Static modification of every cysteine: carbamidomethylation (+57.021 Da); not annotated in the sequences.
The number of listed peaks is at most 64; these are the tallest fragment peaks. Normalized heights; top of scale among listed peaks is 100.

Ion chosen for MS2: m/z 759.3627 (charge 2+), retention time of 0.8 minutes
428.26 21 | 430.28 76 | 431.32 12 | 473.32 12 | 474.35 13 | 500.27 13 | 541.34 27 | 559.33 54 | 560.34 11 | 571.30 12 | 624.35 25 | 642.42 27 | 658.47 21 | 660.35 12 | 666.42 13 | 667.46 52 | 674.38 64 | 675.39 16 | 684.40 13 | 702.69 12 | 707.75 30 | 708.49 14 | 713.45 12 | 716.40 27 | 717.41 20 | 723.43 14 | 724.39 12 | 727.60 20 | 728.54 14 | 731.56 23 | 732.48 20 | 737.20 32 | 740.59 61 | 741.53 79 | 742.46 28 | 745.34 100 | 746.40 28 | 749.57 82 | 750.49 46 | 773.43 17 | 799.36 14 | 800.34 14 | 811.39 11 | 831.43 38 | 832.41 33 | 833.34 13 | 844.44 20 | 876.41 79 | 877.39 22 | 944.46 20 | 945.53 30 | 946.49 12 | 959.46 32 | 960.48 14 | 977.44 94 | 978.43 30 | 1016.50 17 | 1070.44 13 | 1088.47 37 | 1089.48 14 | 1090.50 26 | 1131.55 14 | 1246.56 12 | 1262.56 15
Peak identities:
- 430.28: y4
- 559.33: y5
- 674.38: y6
- 745.34: y7
- 876.41: y8
- 977.44: y9
- 1090.50: y10
- 1262.56: y12
- 667.46: y13^2+
- 428.26: b5
- 541.34: b6
- 642.42: b7
- 773.43: b8
- 844.44: b9
- 959.46: b10
- 1088.47: b11
- 624.35: b7-H2O
- 1070.44: b11-H2O
- 431.32: y4 13C
- 560.34: y5 13C
- 675.39: y6 13C
- 746.40: y7 13C
- 877.39: y8 13C
- 978.43: y9 13C
- 1089.48: b11 13C
Best candidate: IAAGDLTMADEPTGR
Estimated probability: 0.99
Alternatives: none in contention
Modifications: none; Chemical formula: C62H104N18O24S; Mass error: -5.5 ppm; Bond coverage: 9 of 14; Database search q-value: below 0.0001

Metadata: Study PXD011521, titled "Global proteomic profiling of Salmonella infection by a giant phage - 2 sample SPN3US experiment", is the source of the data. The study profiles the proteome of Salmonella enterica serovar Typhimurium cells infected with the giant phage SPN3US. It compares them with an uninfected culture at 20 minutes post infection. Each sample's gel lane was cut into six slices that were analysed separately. Cells pelleted and boiled in SDS buffer; SDS-PAGE with six gel slices per lane; TCEP reduction, iodoacetamide alkylation, trypsin digestion; label-free HPLC-ESI-MS/MS on an LTQ Orbitrap Velos Pro. Digest: trypsin. Note that the instrument was LTQ Orbitrap Velos. Fragment masses are of low resolution, good to about 0.5 m/z.